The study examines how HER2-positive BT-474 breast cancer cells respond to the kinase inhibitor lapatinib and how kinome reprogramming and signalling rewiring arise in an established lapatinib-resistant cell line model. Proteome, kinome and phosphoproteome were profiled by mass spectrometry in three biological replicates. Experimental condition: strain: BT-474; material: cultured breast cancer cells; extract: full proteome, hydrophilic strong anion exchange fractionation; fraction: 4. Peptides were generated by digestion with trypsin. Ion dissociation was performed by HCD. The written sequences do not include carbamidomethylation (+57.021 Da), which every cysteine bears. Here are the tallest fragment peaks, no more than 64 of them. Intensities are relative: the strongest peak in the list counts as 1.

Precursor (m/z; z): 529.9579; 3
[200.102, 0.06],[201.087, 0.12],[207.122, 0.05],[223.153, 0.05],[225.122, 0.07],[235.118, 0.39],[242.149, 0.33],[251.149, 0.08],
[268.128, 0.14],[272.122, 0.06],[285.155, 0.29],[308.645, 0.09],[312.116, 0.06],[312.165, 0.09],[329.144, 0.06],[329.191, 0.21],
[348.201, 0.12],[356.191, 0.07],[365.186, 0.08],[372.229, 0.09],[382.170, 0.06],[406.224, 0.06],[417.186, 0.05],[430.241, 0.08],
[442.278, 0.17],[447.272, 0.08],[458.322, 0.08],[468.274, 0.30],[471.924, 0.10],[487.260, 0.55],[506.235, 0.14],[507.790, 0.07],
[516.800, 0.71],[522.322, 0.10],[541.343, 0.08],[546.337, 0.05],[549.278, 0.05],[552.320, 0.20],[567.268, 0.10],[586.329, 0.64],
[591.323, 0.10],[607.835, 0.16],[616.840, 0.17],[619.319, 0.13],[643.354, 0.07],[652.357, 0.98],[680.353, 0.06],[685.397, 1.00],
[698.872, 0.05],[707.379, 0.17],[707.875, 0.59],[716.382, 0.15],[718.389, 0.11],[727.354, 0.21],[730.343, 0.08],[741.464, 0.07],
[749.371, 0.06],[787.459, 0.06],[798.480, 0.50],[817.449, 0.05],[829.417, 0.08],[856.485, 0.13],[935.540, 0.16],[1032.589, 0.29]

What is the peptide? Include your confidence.
[+43.0058]-LQAEAPHIVVGTPGR
Est. probability: 99%

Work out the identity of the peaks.
  200.10 internal QA
  201.09 internal AE
  207.12 internal PH-CO
  223.15 internal HI-CO
  235.12 internal PH
  251.15 internal HI
  268.13 b2-NH3
  272.12 internal AEA
  285.16 b2
  312.17 y3-NH3
  329.14 internal QAE
  329.19 y3
  348.20 internal PHI
  356.19 b3
  430.24 y4
  447.27 internal PHIV
  468.27 y9++
  487.26 y5
  507.79 y10-H2O++
  516.80 y10++
  546.34 internal PHIVV
  552.32 y11++
  586.33 y6
  607.84 y12-H2O++
  616.84 y12++
  643.35 y13-H2O++
  652.36 y13++
  685.40 y7
  707.38 b14++
  707.88 y14-NH3++
  716.38 y14++
  798.48 y8
  935.54 y9
  1032.59 y10

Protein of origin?
Eukaryotic initiation factor 4A-II (EIF4A2, Q14240), residues 148 to 162.

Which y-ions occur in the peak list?
y3, y4, y5, y6, y7, y8, y9, y10, y11, y12, y13 and y14.

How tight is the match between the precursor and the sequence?
Error in ppm: -0.6 (calculated m/z 529.9582).